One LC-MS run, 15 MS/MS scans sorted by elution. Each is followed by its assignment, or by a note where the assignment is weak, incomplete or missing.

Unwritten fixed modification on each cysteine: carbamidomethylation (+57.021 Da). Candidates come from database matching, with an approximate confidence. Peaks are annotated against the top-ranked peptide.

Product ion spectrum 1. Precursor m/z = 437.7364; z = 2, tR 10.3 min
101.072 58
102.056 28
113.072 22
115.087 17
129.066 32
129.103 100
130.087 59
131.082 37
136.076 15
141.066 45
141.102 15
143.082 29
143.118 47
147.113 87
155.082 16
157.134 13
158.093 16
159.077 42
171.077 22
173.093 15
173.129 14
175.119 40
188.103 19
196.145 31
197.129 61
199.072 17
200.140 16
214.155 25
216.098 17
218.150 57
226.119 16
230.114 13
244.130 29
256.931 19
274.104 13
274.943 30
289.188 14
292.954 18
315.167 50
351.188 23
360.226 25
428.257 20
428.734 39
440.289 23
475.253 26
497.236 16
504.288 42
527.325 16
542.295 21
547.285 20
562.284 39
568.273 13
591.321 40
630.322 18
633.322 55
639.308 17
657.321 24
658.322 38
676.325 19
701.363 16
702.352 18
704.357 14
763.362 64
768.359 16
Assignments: 147.113 [y(1)] | 218.150 [y(2)] | 289.188 [y(3)] | 360.226 [y(4)] | 475.253 [y(5)] | 562.284 [y(6)] | 633.322 [y(7)] | 657.321 [b(7)] | 129.103 [y(1)-H2O] | 130.087 [y(1)-NH3] | 200.140 [y(2)-H2O] | 497.236 [b(5)-H2O] | 568.273 [b(6)-H2O] | 639.308 [b(7)-H2O] | 101.072 [a(1)] | 214.155 [a(2)] | 428.734 [precursor-H2O++] | 274.104 [int ASD]
Match: QLASDAAAK
P(correct): 99%
Backbone bonds with an ion: 7 of 8; Protein match: Uncharacterized protein (D9Q98_008971, A0A9D4TGY1); Protein's organism: Chlorella vulgaris; Measured neutral mass: 873.458 Da

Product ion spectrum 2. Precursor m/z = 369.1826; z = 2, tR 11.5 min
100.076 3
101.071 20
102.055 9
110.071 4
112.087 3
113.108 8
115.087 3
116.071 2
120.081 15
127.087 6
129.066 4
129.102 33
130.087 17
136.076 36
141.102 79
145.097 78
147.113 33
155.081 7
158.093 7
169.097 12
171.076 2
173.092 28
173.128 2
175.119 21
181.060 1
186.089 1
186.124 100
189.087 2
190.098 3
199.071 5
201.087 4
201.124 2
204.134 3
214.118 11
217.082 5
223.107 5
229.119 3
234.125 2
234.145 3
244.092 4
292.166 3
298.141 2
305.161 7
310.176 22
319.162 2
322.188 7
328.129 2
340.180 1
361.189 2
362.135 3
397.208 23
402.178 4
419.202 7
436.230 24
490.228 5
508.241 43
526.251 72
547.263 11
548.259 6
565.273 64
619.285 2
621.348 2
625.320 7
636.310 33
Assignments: 175.119 [y(1)] | 565.273 [y(5)] | 636.310 [y(6)] | 173.092 [b(2)] | 419.202 [b(4)] | 158.093 [y(1)-NH3] | 547.263 [y(5)-H2O] | 548.259 [y(5)-NH3] | 619.285 [y(6)-NH3] | 155.081 [b(2)-H2O] | 145.097 [a(2)] | 112.087 [imm R-NH3]
Match: TAVM(+15.99)SGR
P(correct): 45%
Measured neutral mass: 736.351 Da

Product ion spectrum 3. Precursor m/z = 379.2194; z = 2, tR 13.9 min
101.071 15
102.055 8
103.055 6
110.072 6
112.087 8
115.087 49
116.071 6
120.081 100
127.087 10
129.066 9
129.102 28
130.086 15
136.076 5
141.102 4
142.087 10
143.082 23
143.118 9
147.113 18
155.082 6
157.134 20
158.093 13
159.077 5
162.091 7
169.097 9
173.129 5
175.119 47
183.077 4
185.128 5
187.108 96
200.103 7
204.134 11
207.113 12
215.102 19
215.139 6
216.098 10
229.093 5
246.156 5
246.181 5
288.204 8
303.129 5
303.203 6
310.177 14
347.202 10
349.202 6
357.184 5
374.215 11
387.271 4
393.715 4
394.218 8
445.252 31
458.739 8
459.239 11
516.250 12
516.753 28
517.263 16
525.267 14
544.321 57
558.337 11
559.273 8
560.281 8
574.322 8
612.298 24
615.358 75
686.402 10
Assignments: 175.119 [y(1)] | 288.204 [y(2)] | 387.271 [y(3)] | 558.337 [y(5)] | 615.358 [y(6)] | 686.402 [y(7)] | 143.082 [b(2)] | 200.103 [b(3)] | 158.093 [y(1)-NH3] | 115.087 [a(2)] | 229.093 [int GGN] | 112.087 [imm R-NH3]
Match: AAGGNVLR
P(correct): 85%
Backbone bonds with an ion: 6 of 7; Protein match: lactoylglutathione lyase (D9Q98_003052, A0A9D4TVW1); Protein's organism: Chlorella vulgaris; Measured neutral mass: 756.424 Da

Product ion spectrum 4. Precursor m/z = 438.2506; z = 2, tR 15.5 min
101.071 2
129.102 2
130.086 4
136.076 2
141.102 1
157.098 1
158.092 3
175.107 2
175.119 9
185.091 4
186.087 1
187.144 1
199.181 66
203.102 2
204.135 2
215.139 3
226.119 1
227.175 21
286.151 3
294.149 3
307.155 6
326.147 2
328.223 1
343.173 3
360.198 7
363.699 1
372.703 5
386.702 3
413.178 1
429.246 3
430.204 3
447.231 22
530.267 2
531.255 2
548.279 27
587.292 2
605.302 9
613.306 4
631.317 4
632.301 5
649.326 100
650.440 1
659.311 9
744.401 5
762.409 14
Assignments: 175.119 [y(1)] | 360.198 [y(3)] | 447.231 [y(4)] | 548.279 [y(5)] | 649.326 [y(6)] | 762.409 [y(7)] | 227.175 [b(2)] | 328.223 [b(3)] | 158.092 [y(1)-NH3] | 286.151 [y(2)-NH3] | 343.173 [y(3)-NH3] | 430.204 [y(4)-NH3] | 530.267 [y(5)-H2O] | 531.255 [y(5)-NH3] | 631.317 [y(6)-H2O] | 632.301 [y(6)-NH3] | 744.401 [y(7)-H2O] | 372.703 [y(7)-H2O++] | 199.181 [a(2)] | 429.246 [precursor-H2O++] | 175.107 [int TT-CO] | 185.091 [int TT-H2O] | 186.087 [int GQ] | 187.144 [int LT-CO] | 203.102 [int TT] | 215.139 [int LT] | 101.071 [imm Q]
Match: LLTTSGQR
P(correct): 95%
Backbone bonds with an ion: 6 of 7; Protein match: FAS1 domain-containing protein (D9Q98_008149, A0A9D4TG59); Protein's organism: Chlorella vulgaris; Measured neutral mass: 874.487 Da

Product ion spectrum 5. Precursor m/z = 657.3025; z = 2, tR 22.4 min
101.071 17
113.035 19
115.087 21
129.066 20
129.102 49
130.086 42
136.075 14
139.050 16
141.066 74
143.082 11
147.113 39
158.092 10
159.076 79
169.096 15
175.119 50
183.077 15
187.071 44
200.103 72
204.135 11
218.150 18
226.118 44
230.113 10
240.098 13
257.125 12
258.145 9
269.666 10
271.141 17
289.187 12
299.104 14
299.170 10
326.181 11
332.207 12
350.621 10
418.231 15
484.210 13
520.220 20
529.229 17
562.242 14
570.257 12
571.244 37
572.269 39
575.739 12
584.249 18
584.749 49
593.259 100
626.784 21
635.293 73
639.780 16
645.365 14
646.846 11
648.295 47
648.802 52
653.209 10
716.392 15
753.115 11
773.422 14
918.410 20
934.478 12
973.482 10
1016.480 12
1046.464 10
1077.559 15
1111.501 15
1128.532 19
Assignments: -
Match: none found
Measured neutral mass: 1312.590 Da

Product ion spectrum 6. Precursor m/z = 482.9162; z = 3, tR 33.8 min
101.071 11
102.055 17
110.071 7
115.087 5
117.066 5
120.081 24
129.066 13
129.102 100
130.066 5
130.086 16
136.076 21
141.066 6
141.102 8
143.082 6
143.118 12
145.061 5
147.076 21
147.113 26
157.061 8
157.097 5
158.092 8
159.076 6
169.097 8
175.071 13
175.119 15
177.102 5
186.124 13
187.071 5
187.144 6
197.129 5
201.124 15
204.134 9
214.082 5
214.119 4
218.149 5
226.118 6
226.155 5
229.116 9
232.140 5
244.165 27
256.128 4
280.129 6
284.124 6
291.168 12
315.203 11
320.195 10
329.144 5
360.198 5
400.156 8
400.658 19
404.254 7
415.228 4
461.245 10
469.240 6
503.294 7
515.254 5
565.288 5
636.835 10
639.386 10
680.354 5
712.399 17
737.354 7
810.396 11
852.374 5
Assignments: 147.113 [y(1)] | 244.165 [y(2)] | 315.203 [y(3)] | 712.399 [y(7)] | 636.835 [y(14)++] | 680.354 [y(15)++] | 175.071 [b(2)] | 129.102 [y(1)-H2O] | 130.086 [y(1)-NH3] | 226.155 [y(2)-H2O] | 157.061 [b(2)-H2O] | 214.082 [b(3)-H2O] | 147.076 [a(2)] | 469.240 [int PQTAA] | 101.071 [imm Q] | 120.081 [imm F]
Match: SSGGGGFGKPQTAAPK
P(correct): 90%
Backbone bonds with an ion: 6 of 15; Protein match: SAP domain-containing protein (D9Q98_009197, A0A9D4TNZ7); Protein's organism: Chlorella vulgaris; Measured neutral mass: 1445.727 Da

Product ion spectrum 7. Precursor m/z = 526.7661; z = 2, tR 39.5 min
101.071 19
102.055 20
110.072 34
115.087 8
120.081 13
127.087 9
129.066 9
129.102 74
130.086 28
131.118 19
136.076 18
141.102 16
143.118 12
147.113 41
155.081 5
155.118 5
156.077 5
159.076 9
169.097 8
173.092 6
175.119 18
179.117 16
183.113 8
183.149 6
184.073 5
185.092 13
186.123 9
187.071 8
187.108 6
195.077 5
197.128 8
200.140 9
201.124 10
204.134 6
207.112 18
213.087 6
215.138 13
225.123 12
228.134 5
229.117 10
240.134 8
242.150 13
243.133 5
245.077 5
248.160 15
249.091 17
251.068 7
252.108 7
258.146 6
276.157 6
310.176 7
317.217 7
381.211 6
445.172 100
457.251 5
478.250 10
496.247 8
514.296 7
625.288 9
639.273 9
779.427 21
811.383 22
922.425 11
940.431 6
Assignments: 147.113 [y(1)] | 310.176 [y(2)] | 381.211 [y(3)] | 625.288 [y(5)] | 811.383 [y(7)] | 242.150 [b(2)] | 129.102 [y(1)-H2O] | 130.086 [y(1)-NH3] | 225.123 [b(2)-NH3] | 101.071 [imm Q] | 102.055 [imm E] | 136.076 [imm Y]
Match: LQSVEDAYK
P(correct): 95%
Backbone bonds with an ion: 5 of 8; Protein match: Uncharacterized protein (D9Q98_001241, A0A9D4U0S9); Protein's organism: Chlorella vulgaris; Measured neutral mass: 1051.518 Da

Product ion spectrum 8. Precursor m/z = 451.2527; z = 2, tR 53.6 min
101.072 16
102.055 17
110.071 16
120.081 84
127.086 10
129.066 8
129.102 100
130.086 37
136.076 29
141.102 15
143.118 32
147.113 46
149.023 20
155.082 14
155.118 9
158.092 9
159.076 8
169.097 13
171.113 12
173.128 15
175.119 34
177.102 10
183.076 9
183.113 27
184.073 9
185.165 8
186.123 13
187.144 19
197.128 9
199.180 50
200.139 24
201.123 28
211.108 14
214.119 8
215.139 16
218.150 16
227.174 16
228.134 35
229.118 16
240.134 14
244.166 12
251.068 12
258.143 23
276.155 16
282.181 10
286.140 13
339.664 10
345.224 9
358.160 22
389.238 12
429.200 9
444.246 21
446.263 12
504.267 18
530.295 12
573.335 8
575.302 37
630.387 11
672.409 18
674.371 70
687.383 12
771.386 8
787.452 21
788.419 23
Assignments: 147.113 [y(1)] | 276.155 [y(2)] | 389.238 [y(3)] | 504.267 [y(4)] | 575.302 [y(5)] | 674.371 [y(6)] | 788.419 [y(7)] | 228.134 [b(2)] | 129.102 [y(1)-H2O] | 130.086 [y(1)-NH3] | 258.143 [y(2)-H2O] | 771.386 [y(7)-NH3] | 211.108 [b(2)-NH3] | 200.139 [a(2)] | 286.140 [int VAD] | 358.160 [int DIE] | 429.200 [int ADIE] | 102.055 [imm E]
Match: LNVADIEK
P(correct): 99%
Backbone bonds with an ion: 7 of 7; Protein match: Structure-specific endonuclease subunit SLX1 homolog (D9Q98_008232, A0A9D4TGA2); Protein's organism: Chlorella vulgaris; Measured neutral mass: 900.491 Da

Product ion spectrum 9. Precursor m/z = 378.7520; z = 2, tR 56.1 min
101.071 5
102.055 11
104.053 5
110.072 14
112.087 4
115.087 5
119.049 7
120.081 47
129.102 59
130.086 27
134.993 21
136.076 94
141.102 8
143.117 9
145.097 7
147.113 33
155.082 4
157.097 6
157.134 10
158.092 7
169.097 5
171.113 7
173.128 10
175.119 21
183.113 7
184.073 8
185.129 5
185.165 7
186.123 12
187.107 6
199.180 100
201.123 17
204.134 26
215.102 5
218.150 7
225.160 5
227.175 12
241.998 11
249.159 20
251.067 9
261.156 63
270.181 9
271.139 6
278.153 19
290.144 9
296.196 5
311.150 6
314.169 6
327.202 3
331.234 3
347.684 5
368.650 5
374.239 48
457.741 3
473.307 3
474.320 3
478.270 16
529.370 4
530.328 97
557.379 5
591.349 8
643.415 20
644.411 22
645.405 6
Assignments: 147.113 [y(1)] | 204.134 [y(2)] | 261.156 [y(3)] | 374.239 [y(4)] | 473.307 [y(5)] | 530.328 [y(6)] | 643.415 [y(7)] | 227.175 [b(2)] | 129.102 [y(1)-H2O] | 130.086 [y(1)-NH3] | 186.123 [y(2)-H2O] | 187.107 [y(2)-NH3] | 199.180 [a(2)] | 143.117 [int IG-CO] | 157.097 [int GV] | 171.113 [int IG] | 270.181 [int IGV] | 327.202 [int GVLG]
Match: LIGVLGGK
P(correct): 99%
Backbone bonds with an ion: 7 of 7; Protein match: Uncharacterized protein (D9Q98_002430, A0A9D4TWH7); Protein's organism: Chlorella vulgaris; Measured neutral mass: 755.489 Da

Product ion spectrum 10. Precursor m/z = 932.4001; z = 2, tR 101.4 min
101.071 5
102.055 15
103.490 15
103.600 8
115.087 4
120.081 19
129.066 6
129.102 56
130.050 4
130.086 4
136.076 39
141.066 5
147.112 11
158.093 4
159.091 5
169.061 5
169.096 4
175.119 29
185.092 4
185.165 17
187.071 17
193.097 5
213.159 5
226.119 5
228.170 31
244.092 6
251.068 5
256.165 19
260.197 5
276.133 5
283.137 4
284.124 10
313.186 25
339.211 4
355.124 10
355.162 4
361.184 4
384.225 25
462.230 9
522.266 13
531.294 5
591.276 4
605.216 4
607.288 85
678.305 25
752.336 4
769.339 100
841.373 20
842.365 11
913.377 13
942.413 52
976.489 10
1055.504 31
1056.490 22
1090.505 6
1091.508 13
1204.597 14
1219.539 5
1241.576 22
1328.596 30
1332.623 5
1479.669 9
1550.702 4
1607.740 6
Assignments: 175.119 [y(1)] | 361.184 [y(3)] | 462.230 [y(4)] | 591.276 [y(5)] | 678.305 [y(6)] | 841.373 [y(7)] | 942.413 [y(8)] | 1055.504 [y(9)] | 1241.576 [y(10)] | 1328.596 [y(11)] | 187.071 [b(2)] | 158.093 [y(1)-NH3] | 169.061 [b(2)-H2O] | 355.124 [b(4)-H2O] | 605.216 [b(6)-H2O] | 102.055 [a(1)] | 244.092 [int GEG] | 136.076 [imm Y] | 159.091 [imm W]
Match: EGEGYSWLTYSETGER
P(correct): 90%
Backbone bonds with an ion: 11 of 15; Protein match: Long-chain-fatty-acid--CoA ligase (D9Q98_005564, A0A9D4YVZ4); Protein's organism: Chlorella vulgaris; Measured neutral mass: 1862.786 Da

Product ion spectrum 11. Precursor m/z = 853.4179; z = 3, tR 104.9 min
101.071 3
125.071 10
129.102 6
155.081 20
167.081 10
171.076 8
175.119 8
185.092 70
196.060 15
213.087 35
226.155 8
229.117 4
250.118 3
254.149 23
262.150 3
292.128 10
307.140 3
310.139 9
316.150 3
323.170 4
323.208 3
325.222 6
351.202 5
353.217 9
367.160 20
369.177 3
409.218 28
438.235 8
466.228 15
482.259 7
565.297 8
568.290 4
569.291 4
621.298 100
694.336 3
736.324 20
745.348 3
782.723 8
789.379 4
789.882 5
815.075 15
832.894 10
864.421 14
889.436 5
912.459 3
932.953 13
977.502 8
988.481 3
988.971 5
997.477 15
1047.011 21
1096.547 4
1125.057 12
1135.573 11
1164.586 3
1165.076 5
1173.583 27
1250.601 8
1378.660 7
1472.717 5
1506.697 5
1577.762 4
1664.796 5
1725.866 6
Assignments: -
Match: no reliable match
Measured neutral mass: 2557.232 Da

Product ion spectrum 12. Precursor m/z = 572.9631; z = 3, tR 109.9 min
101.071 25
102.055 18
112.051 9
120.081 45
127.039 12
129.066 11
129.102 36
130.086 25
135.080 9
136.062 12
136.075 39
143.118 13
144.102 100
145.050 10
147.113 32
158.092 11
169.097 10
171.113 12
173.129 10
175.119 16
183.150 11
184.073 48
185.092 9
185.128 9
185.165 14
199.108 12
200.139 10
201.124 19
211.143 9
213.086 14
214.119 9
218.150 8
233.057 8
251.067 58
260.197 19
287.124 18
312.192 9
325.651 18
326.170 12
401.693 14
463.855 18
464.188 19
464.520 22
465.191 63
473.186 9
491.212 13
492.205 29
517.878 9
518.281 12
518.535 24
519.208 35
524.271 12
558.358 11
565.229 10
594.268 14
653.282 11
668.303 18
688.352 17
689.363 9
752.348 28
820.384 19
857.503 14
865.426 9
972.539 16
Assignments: 147.113 [y(1)] | 260.197 [y(2)] | 518.281 [y(4)] | 752.348 [y(6)] | 865.426 [y(7)] | 199.108 [b(2)] | 312.192 [b(3)] | 524.271 [b(5)] | 129.102 [y(1)-H2O] | 130.086 [y(1)-NH3] | 688.352 [y(6)-CH4SO] | 171.113 [a(2)] | 101.071 [imm Q] | 102.055 [imm E]
Match: TPLPDLSQLSM(+15.99)EEIK
P(correct): 90%
Backbone bonds with an ion: 8 of 14; Protein match: PDZ domain-containing protein (D9Q98_007501, A0A9D4TLB8); Protein's organism: Chlorella vulgaris; Measured neutral mass: 1715.867 Da

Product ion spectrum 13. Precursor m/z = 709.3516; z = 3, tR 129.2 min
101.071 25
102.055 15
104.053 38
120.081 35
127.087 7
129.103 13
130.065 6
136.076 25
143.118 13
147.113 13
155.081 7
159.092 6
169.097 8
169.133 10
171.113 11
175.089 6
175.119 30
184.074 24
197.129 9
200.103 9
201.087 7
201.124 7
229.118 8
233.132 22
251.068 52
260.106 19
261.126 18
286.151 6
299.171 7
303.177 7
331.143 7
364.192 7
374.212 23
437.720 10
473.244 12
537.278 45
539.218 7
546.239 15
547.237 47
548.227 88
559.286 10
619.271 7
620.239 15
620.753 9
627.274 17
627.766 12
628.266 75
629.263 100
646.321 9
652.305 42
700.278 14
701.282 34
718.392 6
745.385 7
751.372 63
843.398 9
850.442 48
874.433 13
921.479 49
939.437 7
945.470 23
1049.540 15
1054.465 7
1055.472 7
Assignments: -
Match: not identified
Measured neutral mass: 2125.033 Da
Seems to contain ions of: M(+15.99)ILGQSVEAMQAVVDYAQR/3 at m/z 709.02, with 175.119 [y(1)] | 261.126 [b(2)] | 303.177 [y(2)] | 374.212 [b(3)] | 537.278 [y(4)] | 646.321 [b(6)] | 652.305 [y(5)] | 751.372 [y(6)] | 850.442 [y(7)] | 874.433 [b(8)] | 921.479 [y(8)] | 945.470 [b(9)] | 1049.540 [y(9)]

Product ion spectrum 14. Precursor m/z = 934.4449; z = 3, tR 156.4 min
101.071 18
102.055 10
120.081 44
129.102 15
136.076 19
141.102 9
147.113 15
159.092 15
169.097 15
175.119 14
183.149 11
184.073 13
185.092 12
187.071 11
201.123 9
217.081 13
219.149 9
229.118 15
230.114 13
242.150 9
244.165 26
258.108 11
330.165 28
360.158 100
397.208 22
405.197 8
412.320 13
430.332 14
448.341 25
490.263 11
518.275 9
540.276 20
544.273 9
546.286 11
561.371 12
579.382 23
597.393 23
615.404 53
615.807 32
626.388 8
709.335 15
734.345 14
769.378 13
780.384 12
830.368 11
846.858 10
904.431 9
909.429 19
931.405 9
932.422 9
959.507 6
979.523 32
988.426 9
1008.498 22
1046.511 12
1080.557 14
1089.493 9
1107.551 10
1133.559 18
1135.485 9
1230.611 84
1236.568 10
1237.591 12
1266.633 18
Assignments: 540.276 [y(5)] | 769.378 [y(7)] | 979.523 [y(9)] | 490.263 [y(9)++] | 1080.557 [y(10)] | 1266.633 [y(12)] | 1236.568 [y(22)++] | 217.081 [b(2)] | 330.165 [b(3)] | 734.345 [b(6)] | 518.275 [int IFWA] | 101.071 [imm Q] | 102.055 [imm E] | 120.081 [imm F] | 159.092 [imm W]
Match: TDIFWALTQSDQEGETPLTQHGLDV
P(correct): 90%
Backbone bonds with an ion: 8 of 24; Protein match: CBS domain-containing protein (D9Q98_008315, A0A9D4TGB3); Protein's organism: Chlorella vulgaris; Measured neutral mass: 2800.313 Da

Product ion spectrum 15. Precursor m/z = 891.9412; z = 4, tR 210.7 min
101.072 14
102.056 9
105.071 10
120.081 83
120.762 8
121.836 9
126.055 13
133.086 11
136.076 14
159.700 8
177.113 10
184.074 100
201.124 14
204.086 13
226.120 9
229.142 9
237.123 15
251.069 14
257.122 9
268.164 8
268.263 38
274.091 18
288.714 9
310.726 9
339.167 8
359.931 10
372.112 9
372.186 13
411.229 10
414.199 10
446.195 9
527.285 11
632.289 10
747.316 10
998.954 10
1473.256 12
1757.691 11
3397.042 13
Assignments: -
Match: unassigned
Measured neutral mass: 3563.736 Da

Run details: The sample comes from Chlorella vulgaris. The protease here was trypsin. Mass spectrometer: Q Exactive. Fragmentation method: HCD.